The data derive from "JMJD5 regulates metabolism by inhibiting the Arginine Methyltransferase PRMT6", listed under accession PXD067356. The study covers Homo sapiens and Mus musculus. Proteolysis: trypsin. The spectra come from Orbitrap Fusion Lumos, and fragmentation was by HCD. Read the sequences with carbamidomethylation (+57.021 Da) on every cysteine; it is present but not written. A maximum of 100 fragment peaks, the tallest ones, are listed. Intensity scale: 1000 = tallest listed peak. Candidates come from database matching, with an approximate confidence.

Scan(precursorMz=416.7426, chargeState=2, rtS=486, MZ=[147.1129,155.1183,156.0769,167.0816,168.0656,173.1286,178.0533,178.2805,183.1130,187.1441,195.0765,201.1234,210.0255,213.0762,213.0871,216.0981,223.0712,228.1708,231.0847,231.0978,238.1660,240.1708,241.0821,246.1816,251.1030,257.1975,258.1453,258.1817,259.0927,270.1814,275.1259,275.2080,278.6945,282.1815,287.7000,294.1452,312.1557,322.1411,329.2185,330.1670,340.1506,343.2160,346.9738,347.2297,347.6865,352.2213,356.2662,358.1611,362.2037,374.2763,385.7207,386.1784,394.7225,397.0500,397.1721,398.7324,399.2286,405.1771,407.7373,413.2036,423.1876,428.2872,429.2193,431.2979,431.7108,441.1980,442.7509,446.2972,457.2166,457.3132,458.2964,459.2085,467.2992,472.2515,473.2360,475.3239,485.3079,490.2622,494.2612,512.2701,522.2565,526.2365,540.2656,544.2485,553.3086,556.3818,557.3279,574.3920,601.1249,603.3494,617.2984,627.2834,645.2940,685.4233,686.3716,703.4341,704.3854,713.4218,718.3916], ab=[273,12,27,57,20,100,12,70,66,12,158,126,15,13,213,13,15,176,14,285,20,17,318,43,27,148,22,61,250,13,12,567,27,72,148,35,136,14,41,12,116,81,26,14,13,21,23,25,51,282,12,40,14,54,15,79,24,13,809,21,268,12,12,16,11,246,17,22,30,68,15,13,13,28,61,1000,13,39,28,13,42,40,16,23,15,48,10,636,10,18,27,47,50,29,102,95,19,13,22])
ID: EEVTVKK
Estimated confidence: 0.98
Mods: none
Elemental formula: C36H65N9O13
Calculated monoisotopic mass: 831.4702 Da
Precursor neutral mass: 831.471 Da
Residues the ladder does not order: none
Fragment assignments:
147.1129,y1
173.1286,int(VT-CO)
183.1130,int(VT-H2O)
201.1234,int(VT)
228.1708,int(VK)
231.0978,a2
238.1660,y4(2+)
241.0821,b2-H2O
257.1975,y2-H2O
258.1817,y2-NH3
259.0927,b2
275.2080,y2
278.6945,y5-H2O(2+)
287.7000,y5(2+)
329.2185,int(TVK)
330.1670,a3
340.1506,b3-H2O
343.2160,y6-H2O(2+)
352.2213,y6(2+)
356.2662,y3-H2O
358.1611,b3
374.2763,y3
407.7373,precursor-H2O(2+)
428.2872,int(VTVK)
441.1980,b4-H2O
457.3132,y4-H2O
458.2964,y4-NH3
459.2085,b4
475.3239,y4
540.2656,b5-H2O
556.3818,y5-H2O
574.3920,y5
685.4233,y6-H2O
686.3716,b6
703.4341,y6